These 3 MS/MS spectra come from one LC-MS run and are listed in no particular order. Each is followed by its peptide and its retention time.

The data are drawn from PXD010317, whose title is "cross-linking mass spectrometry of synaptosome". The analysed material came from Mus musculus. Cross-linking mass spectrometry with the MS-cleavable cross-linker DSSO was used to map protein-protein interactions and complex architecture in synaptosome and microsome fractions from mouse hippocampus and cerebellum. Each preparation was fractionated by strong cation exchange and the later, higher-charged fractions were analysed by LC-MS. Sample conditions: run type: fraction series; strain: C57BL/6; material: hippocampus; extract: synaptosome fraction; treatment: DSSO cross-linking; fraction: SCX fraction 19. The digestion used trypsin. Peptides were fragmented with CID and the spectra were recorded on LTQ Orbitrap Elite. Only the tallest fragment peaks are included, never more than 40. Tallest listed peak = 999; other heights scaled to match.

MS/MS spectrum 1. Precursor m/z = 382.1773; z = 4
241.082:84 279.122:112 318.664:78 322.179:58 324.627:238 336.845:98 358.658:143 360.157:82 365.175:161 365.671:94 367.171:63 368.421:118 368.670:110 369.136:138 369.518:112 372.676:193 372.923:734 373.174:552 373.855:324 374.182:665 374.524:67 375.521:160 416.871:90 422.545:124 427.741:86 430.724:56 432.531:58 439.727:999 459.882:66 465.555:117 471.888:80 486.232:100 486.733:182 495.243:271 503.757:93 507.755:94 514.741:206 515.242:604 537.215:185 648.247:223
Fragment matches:
318.664,y5^2
439.727,y7^2 +LE
503.757,y8^2 +Q
432.531,y10^3 +EC(cam)
465.555,y11^3 +V
360.157,b3 +MVE
648.247,b5 +C(cam)Q
374.182,y6-H2O^2
430.724,y7-H2O^2
495.243,y8-NH3^2
Call: MVEC(cam)QLETHNHK (0.99)
Eluted at 35.6 min

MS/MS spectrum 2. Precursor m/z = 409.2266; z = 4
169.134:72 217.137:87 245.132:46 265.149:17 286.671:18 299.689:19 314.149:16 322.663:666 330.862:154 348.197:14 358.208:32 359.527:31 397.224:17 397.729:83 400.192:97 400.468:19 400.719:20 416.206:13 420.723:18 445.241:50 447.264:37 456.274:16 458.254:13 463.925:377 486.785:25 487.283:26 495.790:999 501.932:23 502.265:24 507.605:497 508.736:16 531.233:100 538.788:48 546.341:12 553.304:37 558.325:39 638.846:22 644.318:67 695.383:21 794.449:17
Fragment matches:
358.208,y3 +PNK
445.241,y4 +S
558.325,y5 +L
695.383,y6 +H
348.197,y6^2
794.449,y7 +V
397.729,y7^2
447.264,y8^2 +V
495.790,y9^2 +P
330.862,y9^3
553.304,y10^2 +D
463.925,y12^3 +RQ
507.605,y13^3 +M
245.132,b2 +LM
265.149,b4^2 +RQ
644.318,b5 +D
322.663,b5^2
420.723,b7^2 +PV
538.788,b9^2 +VH
359.527,b9^3
397.224,b10^3 +L
638.846,b11^2 +S
486.785,y9-H2O^2
314.149,b5-NH3^2
217.137,a2
400.192,RQD internal
416.206,MRQ internal
531.233,MRQD internal
546.341,PVVHL internal
487.283,y9-H2O^2 iso1
Call: LMRQDPVVHLSPNK (0.99)
Eluted at 61.0 min

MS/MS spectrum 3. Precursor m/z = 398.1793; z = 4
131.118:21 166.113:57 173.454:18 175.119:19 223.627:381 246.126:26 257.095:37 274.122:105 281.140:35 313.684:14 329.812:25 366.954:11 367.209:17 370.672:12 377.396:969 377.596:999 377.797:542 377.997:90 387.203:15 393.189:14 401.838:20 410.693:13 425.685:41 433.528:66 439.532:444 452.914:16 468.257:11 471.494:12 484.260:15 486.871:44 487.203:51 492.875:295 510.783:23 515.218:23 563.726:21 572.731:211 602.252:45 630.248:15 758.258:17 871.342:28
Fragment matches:
175.119,y1 +R
166.113,y2^2 +R
223.627,y3^2 +D
281.140,y4^2 +D
425.685,y7^2 +SSD
329.812,y8^3 +H
602.252,y10^2 +SE
401.838,y10^3
439.532,y11^3 +L
492.875,y12^3 +C(cam)
274.122,b2 +LC(cam)
387.203,b3 +L
370.672,b6^2 +SEH
515.218,b9^2 +SSD
572.731,b10^2 +D
630.248,b11^2 +D
563.726,b10-H2O^2
246.126,a2
Call: LC(cam)LSEHSSDDDRR (0.99)
Eluted at 38.0 min